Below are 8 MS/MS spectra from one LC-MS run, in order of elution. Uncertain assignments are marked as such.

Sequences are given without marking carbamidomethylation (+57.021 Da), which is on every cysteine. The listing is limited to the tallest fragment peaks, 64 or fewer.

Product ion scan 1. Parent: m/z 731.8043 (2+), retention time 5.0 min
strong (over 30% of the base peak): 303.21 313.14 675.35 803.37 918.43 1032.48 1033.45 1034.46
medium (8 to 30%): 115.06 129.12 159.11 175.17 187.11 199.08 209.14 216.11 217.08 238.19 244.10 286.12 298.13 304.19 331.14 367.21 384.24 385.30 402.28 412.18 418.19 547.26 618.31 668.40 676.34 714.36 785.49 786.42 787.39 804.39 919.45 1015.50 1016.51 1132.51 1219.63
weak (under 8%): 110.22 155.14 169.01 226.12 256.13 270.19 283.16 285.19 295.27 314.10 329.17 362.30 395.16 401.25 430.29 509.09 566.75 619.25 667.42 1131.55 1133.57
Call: GGESVN[Deamidated]DQGAEDQR
Chance of being right: 80%
Not ruled out: GGESVNDQ[Deamidated]GAEDQR [10%]
The fragments leave the site open.
Species: Escherichia coli
Peak identities, taking the likeliest candidate:
175.17: y1 +R
303.21: y2 +Q
418.19: y3 +D
547.26: y4 +E
618.31: y5 +A
675.35: y6 +G
803.37: y7 +Q
918.43: y8 +D
1033.45: y9 +N[Deamidated]
1132.51: y10 +V
566.75: y10 2+
1219.63: y11 +S
115.06: b2 +GG
244.10: b3 +E
331.14: b4 +S
430.29: b5 +V
285.19: y2-H2O
286.12: y2-NH3
401.25: y3-NH3
786.42: y7-NH3
1015.50: y9-H2O
1016.51: y9-NH3
226.12: b3-H2O
313.14: b4-H2O
412.18: b5-H2O
216.11: a3
402.28: y7 2+ or a5
619.25: y5 13C
676.34: y6 13C
787.39: y7-NH3 13C
804.39: y7 13C
919.45: y8 13C
1034.46: y9 13C
1133.57: y10 13C

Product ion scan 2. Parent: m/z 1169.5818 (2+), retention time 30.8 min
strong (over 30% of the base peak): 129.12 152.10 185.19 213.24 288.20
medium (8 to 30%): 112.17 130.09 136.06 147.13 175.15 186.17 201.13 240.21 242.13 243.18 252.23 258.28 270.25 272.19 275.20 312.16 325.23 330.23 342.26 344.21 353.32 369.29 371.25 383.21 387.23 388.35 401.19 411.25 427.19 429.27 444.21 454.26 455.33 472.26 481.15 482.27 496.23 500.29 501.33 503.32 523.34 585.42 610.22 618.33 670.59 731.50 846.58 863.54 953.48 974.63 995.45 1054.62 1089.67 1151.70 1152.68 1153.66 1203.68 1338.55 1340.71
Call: YLNNIN[Deamidated]GLLTSFCGADAPQLR
Chance of being right: 15%
Not ruled out: YLNNINGLLTSFCGADAPQ[Deamidated]LR [15%]
The fragments leave the site open.
Peak identities, taking the likeliest candidate:
175.15: y1 +R
288.20: y2 +L
974.63: y18 2+
618.33: b5
270.25: y2-H2O
496.23: y4-NH3

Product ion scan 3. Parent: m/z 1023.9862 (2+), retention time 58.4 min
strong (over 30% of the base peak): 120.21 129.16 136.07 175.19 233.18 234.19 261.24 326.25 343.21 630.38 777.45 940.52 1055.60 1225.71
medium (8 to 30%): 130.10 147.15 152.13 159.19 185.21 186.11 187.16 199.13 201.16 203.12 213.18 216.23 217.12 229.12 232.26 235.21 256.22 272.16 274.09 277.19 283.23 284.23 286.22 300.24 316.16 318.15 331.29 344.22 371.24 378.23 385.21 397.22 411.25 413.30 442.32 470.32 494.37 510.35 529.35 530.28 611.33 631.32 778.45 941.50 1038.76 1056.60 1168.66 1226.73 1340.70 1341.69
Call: LFETSEN[Deamidated]GLDYFTSVPAR
Chance of being right: 90%
Not ruled out: none
Formula: C92H135N21O32
Species: Escherichia coli
Peak identities:
175.19: y1 +R
343.21: y3 +PA
442.32: y4 +V
529.35: y5 +S
630.38: y6 +T
777.45: y7 +F
940.52: y8 +Y
1055.60: y9 +D
1168.66: y10 +L
1225.71: y11 +G
1340.70: y12 +N[Deamidated]
261.24: b2 +LF
326.25: y3-NH3
233.18: a2
120.21: immonium F
136.07: immonium Y
631.32: y6 13C
778.45: y7 13C
941.50: y8 13C
1056.60: y9 13C
1226.73: y11 13C
1341.69: y12 13C

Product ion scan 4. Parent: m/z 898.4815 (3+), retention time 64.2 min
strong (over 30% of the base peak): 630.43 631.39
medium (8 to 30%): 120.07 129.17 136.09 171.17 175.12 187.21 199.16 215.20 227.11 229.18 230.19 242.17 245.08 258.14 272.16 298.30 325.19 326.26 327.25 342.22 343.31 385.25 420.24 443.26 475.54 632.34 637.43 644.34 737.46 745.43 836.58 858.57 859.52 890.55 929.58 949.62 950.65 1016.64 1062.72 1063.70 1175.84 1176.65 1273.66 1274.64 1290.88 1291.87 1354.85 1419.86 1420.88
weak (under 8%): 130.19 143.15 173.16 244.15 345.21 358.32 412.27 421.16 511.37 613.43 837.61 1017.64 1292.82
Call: GIAIRPEVLLLDEPCSALDPISTGR as its M+1 isotope
Chance of being right: 90%
Not ruled out: none
Formula: C117H198N32O38S
Species: Escherichia coli
Peak identities:
175.12: y1 +R
420.24: y4 +STG
630.43: y6 +PI
745.43: y7 +D
858.57: y8 +L
929.58: y9 +A
1016.64: y10 +S
1176.65: y11 +C
1273.66: y12 +P
171.17: b2 +GI
242.17: b3 +A
511.37: b5 +IR
737.46: b7 +PE
836.58: b8 +V
949.62: b9 +L
475.54: b9 2+
1062.72: b10 +L
1175.84: b11 +L
1290.88: b12 +D
1419.86: b13 +E
215.20: y2-NH3
613.43: y6-NH3
143.15: a2
631.39: y6 13C
837.61: b8 13C
859.52: y8 13C
950.65: b9 13C
1017.64: y10 13C
1063.70: b10 13C
1274.64: y12 13C
1291.87: b12 13C
1420.88: b13 13C

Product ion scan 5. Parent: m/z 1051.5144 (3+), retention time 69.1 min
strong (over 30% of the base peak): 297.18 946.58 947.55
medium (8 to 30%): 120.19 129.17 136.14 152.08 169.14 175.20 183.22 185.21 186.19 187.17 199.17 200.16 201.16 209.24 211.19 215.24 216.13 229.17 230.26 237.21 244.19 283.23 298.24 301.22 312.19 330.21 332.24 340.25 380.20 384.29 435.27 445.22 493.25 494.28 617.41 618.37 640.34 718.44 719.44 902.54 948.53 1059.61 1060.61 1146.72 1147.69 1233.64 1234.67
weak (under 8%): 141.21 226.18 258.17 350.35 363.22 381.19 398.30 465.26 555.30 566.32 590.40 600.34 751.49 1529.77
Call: EGNPIESQFNYTLEPAQSSLPMTPMTLR as its M+1 isotope
Chance of being right: 85%
Not ruled out: none
Formula: C137H215N35O46S2
Species: Escherichia coli
Peak identities:
175.20: y1 +R
617.41: y5
718.44: y6 +T
946.58: y8 +PM
1059.61: y9 +L
1146.72: y10 +S
1233.64: y11 +S
1529.77: y14 +PAQ
301.22: b3 +EGN
398.30: b4 +P
640.34: b6 +IE
600.34: y5-NH3
169.14: b2-H2O
283.23: b3-H2O
380.20: b4-H2O
493.25: b5-H2O
494.28: b5-NH3
120.19: immonium F
136.14: immonium Y
618.37: y5 13C
719.44: y6 13C
947.55: y8 13C
1060.61: y9 13C
1147.69: y10 13C
1234.67: y11 13C

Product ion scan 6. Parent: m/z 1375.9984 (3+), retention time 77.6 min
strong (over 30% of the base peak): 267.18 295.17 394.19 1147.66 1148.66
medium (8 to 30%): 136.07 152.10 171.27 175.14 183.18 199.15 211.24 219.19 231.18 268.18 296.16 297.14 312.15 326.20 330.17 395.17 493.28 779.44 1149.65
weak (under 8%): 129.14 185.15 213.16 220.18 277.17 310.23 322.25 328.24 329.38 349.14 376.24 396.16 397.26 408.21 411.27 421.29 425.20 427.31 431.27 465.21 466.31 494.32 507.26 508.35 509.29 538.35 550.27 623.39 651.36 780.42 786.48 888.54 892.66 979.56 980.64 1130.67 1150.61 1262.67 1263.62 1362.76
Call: YMVVIDPLVTETSTFWQNHGESNDVDPASIQTEVFR as its M+1 isotope
Chance of being right: 80%
Not ruled out: none
Peak identities:
175.14: y1 +R
322.25: y2 +F
421.29: y3 +V
211.24: y3 2+
550.27: y4 +E
651.36: y5 +T
326.20: y5 2+
779.44: y6 +Q
892.66: y7 +I
979.56: y8 +S
1147.66: y10 +PA
1262.67: y11 +D
295.17: b2 +YM
394.19: b3 +V
493.28: b4 +V
1130.67: y10-NH3
277.17: b2-H2O
376.24: b3-H2O
267.18: a2
136.07: immonium Y
395.17: b3 13C
494.32: b4 13C
780.42: y6 13C
980.64: y8 13C
1148.66: y10 13C
1263.62: y11 13C

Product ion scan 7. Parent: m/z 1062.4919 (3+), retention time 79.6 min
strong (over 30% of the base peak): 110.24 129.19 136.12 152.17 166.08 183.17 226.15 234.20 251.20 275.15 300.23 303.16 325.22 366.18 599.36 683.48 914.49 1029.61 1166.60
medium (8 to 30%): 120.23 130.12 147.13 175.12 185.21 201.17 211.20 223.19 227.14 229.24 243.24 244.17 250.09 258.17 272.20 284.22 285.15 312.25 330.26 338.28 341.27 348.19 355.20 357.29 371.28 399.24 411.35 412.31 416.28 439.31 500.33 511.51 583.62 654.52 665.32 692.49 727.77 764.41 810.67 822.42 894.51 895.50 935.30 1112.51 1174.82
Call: [Delta:H(2)C(2)]-DSHPMAVMCGITGALAAFYHDSLDVNNPR
Chance of being right: 75%
Not ruled out: none
Peak identities:
175.12: y1 +R
272.20: y2 +P
500.33: y4 +NN
599.36: y5 +V
300.23: y5 2+
914.49: y8 +SLD
1029.61: y9 +D
1166.60: y10 +H
229.24: b2 +[Delta:H(2)C(2)]-DS
366.18: b3 +H
665.32: b6 +PMA
764.41: b7 +V
895.50: b8 +M
1112.51: b10 +CG
692.49: b13 2+ +ITG
727.77: b14 2+ +A
211.20: b2-H2O
348.19: b3-H2O
201.17: a2
338.28: a3
110.24: immonium H
120.23: immonium F
136.12: immonium Y

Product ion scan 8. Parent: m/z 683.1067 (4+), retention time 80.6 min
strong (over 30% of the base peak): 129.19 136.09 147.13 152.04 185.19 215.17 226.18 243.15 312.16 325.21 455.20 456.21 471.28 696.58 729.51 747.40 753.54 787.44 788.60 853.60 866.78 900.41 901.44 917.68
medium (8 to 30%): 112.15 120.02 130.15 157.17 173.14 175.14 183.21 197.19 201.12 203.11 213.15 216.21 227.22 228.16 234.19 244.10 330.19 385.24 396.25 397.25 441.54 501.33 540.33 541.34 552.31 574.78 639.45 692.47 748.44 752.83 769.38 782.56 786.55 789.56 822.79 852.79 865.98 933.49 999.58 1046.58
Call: EIPQVAGSLEEALNELDLDREFLK as its M+1 isotope
Chance of being right: 75%
Not ruled out: EIPQVAGSLEEALN[Deamidated]ELDLDREFLK [10%]
Either deamidation, or the instrument picked a heavier isotope.
Species: Escherichia coli
Peak identities, taking the likeliest candidate:
147.13: y1 +K
692.47: y5
574.78: y9 2+
639.45: y10 2+ +E
696.58: y11 2+ +N
752.83: y12 2+ +L
788.60: y13 2+ +A
917.68: y15 2+ +EE
243.15: b2 +EI
129.19: y1-H2O
215.17: a2
312.16: a3
120.02: immonium F

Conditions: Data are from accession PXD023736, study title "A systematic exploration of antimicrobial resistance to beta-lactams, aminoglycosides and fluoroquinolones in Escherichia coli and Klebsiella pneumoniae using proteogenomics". Biological source: Escherichia coli. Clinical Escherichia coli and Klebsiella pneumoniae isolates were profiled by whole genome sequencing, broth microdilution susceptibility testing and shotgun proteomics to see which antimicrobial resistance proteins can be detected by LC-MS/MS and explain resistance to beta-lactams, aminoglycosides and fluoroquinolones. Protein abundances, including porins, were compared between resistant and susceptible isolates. Cleavage enzyme: trypsin. Instrument: Orbitrap Fusion Lumos, HCD. MS2 resolution: low (0.5 m/z tolerance).